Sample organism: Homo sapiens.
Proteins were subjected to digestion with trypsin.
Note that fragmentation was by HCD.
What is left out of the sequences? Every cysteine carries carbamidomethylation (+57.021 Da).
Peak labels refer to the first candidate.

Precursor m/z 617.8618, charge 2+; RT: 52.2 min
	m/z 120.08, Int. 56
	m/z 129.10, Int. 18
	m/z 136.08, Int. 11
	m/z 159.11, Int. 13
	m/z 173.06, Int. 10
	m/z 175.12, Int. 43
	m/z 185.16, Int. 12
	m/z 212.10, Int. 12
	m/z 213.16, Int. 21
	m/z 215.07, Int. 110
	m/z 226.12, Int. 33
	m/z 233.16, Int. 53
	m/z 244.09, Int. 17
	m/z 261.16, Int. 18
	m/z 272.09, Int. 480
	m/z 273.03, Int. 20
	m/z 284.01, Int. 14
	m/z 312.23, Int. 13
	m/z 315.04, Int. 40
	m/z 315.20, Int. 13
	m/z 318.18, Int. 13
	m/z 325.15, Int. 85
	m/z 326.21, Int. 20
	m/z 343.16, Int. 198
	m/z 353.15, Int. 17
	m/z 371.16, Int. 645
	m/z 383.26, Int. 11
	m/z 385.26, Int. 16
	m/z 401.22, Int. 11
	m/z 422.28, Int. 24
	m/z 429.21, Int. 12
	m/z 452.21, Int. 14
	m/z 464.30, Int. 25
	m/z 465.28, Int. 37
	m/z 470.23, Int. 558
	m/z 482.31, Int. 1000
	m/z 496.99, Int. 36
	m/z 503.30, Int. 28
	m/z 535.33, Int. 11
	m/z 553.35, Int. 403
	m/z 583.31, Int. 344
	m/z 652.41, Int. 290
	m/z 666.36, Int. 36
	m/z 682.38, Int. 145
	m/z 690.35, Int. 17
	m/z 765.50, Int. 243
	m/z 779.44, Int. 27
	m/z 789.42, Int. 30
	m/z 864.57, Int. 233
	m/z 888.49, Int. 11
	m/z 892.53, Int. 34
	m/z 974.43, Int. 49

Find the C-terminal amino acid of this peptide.
Residue: arginine (R).

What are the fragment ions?
mz,ion
175.12,y1
385.26,y3
482.31,y4
553.35,y5
652.41,y6
765.50,y7
864.57,y8
215.07,b2
272.09,b3
371.16,b4
470.23,b5
583.31,b6
682.38,b7
464.30,y4-H2O
465.28,y4-NH3
353.15,b4-H2O
452.21,b5-H2O
244.09,a3
343.16,a4
173.06,internal-DG
185.16,internal-VL-CO
213.16,internal-VL
312.23,internal-VVL
383.26,internal-VLVA

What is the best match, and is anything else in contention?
{"(+42.01)-GDGVVLVAPPLR": "firm, 99%"}

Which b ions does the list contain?
b2, b3, b4, b5, b6 and b7.

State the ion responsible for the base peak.
For m/z 482.31, the assignment is y4: the last 4 residues (PPLR), charge 1+.

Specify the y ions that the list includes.
y1, y3, y4, y5, y6, y7 and y8.

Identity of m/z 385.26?
The ion y3 accounts for m/z 385.26: the last 3 residues (PLR), charge 1+.